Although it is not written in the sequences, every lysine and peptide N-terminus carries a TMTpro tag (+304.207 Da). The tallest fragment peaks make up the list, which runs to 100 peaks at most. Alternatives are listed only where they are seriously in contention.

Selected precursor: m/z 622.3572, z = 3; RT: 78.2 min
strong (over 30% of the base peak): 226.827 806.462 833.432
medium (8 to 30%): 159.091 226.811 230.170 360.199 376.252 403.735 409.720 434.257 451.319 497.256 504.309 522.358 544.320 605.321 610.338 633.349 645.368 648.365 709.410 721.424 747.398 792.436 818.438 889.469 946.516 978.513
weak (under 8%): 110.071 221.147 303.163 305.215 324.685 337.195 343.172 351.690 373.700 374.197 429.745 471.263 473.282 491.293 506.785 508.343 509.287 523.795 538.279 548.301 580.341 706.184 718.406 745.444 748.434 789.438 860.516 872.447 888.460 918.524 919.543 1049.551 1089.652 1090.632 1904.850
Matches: {"ENGLDLLPVLHNAR": "high"}
PTMs: only the fixed ones | Formula: C76[13C]7H138N22[15N]2O24 | Bond coverage: 11 of 13 | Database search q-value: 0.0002 | Observed mass: 1864.050 Da | Stretches of unproven order: N12-R14
Assignments: {"833.432": "b5", "806.462": "y7", "946.516": "b6", "605.321": "b3", "403.735": "y7^2", "610.338": "y5", "497.256": "y4", "709.410": "y6", "360.199": "y3", "434.257": "b1", "548.301": "b2", "305.215": "cleaved tag", "919.543": "y8", "110.071": "H immonium", "789.438": "y7-NH3", "918.524": "a6", "343.172": "y3-NH3", "718.406": "b4"}
Apparently also in the isolation window: AQENAAWFTALANR, 3+, precursor 623.00. Ions: y4 473.282, b2 504.309, y5 544.320, b3 633.349, y6 645.368, b4 747.398, y7 792.436, b5 818.438, b6 889.469, y8 978.513, y9 1049.551

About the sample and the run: Proteolysis: trypsin. MS used: Orbitrap Fusion Lumos.